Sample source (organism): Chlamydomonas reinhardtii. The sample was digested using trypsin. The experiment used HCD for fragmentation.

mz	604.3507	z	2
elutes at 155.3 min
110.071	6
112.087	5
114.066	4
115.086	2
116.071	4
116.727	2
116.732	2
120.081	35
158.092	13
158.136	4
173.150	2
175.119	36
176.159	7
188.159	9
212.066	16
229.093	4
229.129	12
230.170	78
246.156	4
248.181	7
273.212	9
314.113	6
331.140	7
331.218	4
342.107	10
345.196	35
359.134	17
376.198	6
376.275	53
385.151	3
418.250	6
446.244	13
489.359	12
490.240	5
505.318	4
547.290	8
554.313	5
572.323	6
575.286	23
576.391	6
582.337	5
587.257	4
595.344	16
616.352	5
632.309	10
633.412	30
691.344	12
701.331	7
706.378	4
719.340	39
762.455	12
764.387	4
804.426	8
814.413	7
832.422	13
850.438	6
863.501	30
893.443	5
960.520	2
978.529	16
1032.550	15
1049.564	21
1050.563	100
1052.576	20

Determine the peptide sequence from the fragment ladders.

From precursor m/z 604.3507 and charge 2+, the neutral mass comes to 1206.687 Da.

With water plus a proton (19.018) as the starting point, the y ladder from the C-terminus reads:
y1 376.275: +357.257 = K(+229.16)
y2 489.359: +113.084 = L/I
y3 576.391: +87.032 = S
y4 633.412: +57.021 = G
y5 762.455: +129.043 = E
y6 863.501: +101.046 = T
Step from the final y ion to the whole peptide (MH+): 344.19 = D with the terminal +229.16

b-ion ladder, read starting at the N-terminus, from a single proton (1.007):
b1 345.196: +344.189 = D with the terminal +229.16
b2 446.244: +101.048 = T
b3 575.286: +129.042 = E
b4 632.309: +57.023 = G
b5 719.340: +87.031 = S
b6 832.422: +113.082 = L/I
Difference between MH+ less water and the last b ion: 357.26 = K(+229.16)

The match is (+229.16)-DTEGSIK(+229.16) (calculated mass 1206.686 Da). The masses do not tell L from I, so that choice is not read from the ladders.

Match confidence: 99%
Matched peaks: 230.170 -> whole tag; 376.275 -> y1+; 719.340 -> b5+; 345.196 -> b1+; 633.412 -> y4+; 863.501 -> y6+; 575.286 -> b3+; 595.344 -> precursor-H2O++; 832.422 -> b6+; 446.244 -> b2+; 691.344 -> a5+; 762.455 -> y5+; 489.359 -> y2+; 632.309 -> b4+; 804.426 -> a6+; 547.290 -> a3+; 814.413 -> b6-H2O+; 701.331 -> b5-H2O+; 576.391 -> y3+; 418.250 -> a2+